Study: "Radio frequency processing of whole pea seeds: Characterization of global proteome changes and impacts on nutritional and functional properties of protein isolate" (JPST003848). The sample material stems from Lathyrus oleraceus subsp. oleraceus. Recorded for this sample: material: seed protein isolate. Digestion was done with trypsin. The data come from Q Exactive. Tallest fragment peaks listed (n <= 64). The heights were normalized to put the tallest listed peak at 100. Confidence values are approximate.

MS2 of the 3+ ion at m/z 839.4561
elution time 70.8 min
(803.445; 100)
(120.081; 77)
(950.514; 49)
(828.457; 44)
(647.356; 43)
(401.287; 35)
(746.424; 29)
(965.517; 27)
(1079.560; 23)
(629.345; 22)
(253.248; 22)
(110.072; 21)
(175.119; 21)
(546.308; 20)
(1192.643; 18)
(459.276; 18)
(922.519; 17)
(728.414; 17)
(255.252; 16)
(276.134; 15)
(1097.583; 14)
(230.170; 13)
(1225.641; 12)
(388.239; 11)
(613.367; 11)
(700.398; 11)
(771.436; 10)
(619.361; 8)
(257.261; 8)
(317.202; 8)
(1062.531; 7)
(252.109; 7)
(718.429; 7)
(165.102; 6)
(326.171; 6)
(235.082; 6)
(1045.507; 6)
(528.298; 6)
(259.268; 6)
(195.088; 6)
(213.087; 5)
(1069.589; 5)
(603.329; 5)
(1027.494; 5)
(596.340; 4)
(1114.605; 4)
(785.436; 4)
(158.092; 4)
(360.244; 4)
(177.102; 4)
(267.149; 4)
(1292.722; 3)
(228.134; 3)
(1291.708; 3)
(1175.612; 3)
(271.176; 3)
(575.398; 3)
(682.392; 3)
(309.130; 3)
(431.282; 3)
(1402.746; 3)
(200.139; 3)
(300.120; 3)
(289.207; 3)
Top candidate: [+229.1629]-SAASTVGFFQVINHGASPDLLR
Est. probability: 0.99
Modifications: a TMT 6/10/11-plex tag on the N-terminus; Molecular formula: C110[13C]4H179N30[15N]O33; Precursor error: +3.1 ppm; Backbone bonds with an ion: 19 of 21; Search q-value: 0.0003; Species: Pisum sativum; Residues the ladder does not order: P18-D19
Fragment annotation:
- immonium H, 110.072
- immonium F, 120.081
- y1-NH3, 158.092
- y1, 175.119
- internal HG, 195.088
- internal QV-CO, 200.139
- internal PD, 213.087
- internal QV, 228.134
- whole tag, 230.170
- internal NH, 252.109
- y2-NH3, 271.176
- internal FQ, 276.134
- a1, 289.207
- internal SPD, 300.120
- internal NHG, 309.130
- b1, 317.202
- internal PDL, 326.171
- a2, 360.244
- b2, 388.239
- y3, 401.287
- a3, 431.282
- b3, 459.276
- b4-H2O, 528.298
- b4, 546.308
- y5-NH3, 596.340
- y5, 613.367
- a5, 619.361
- b5-H2O, 629.345
- b5, 647.356
- y6-H2O, 682.392
- y6, 700.398
- a6, 718.429
- b6-H2O, 728.414
- b6, 746.424
- y7, 771.436
- b7-H2O, 785.436
- b7, 803.445
- y8, 828.457
- a8, 922.519
- b8, 950.514
- y9, 965.517
- y10-NH3, 1062.531
- a9, 1069.589
- y10, 1079.560
- b9, 1097.583
- y11-NH3, 1175.612
- y11, 1192.643
- b10, 1225.641
- y12, 1291.708
- y12 iso1, 1292.722
- y13-NH3, 1402.746